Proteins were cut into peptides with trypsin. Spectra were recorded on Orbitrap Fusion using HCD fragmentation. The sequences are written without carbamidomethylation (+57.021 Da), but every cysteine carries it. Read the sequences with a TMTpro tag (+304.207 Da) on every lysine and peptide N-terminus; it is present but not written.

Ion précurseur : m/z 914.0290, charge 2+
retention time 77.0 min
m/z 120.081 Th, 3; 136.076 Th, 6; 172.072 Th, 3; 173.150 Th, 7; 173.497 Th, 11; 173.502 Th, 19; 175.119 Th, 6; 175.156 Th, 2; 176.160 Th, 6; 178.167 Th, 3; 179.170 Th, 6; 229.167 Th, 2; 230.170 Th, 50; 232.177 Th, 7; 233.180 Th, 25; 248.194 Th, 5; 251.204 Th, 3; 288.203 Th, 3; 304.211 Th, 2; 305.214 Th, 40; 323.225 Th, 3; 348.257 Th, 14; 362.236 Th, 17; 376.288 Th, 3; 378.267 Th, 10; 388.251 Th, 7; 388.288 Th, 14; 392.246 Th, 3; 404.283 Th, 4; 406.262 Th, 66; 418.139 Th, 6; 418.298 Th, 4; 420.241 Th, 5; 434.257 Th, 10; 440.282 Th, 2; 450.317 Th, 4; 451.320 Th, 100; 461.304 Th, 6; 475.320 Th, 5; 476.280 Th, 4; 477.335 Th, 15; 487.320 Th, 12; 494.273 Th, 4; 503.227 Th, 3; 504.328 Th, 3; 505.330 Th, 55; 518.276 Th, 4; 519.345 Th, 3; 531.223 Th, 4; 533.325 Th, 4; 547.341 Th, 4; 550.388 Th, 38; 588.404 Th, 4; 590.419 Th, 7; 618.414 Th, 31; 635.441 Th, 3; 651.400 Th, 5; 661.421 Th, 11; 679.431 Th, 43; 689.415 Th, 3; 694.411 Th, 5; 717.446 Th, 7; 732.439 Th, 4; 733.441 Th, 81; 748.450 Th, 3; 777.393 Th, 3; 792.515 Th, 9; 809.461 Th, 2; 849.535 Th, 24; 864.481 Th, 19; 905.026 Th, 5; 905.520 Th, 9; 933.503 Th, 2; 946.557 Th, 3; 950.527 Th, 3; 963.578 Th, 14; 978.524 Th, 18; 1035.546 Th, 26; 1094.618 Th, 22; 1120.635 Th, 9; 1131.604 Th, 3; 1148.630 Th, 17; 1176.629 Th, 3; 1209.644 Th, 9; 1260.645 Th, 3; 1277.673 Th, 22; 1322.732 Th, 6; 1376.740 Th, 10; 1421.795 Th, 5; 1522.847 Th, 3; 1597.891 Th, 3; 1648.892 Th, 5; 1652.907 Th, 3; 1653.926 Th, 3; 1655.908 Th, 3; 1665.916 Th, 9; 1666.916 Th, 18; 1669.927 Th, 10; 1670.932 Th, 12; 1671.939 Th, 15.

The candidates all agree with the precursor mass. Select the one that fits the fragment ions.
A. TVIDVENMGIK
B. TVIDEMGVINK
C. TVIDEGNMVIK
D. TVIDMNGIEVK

D, that is, TVIDMNGIEVK. Match counts for b and y ions: 10 for A, 10 for B, 10 for C and 20 for D.

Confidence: 99%
Fragment annotation: 451.320 y1, 550.388 y2, 679.431 y3, 792.515 y4, 849.535 y5, 963.578 y6, 1094.618 y7, 1209.644 y8, 1322.732 y9, 1421.795 y10, 406.262 b1, 505.330 b2, 618.414 b3, 733.441 b4, 864.481 b5, 978.524 b6, 1035.546 b7, 1148.630 b8, 1277.673 b9, 1376.740 b10, 661.421 y3-H2O, 946.557 y6-NH3, 487.320 b2-H2O, 1131.604 b8-NH3, 1260.645 b9-NH3, 378.267 a1, 477.335 a2, 590.419 a3, 950.527 a6, 1120.635 a8, 905.026 precursor-H2O++, 905.520 precursor-NH3++, 172.072 internal NG, 418.139 internal DMNG, 305.214 whole tag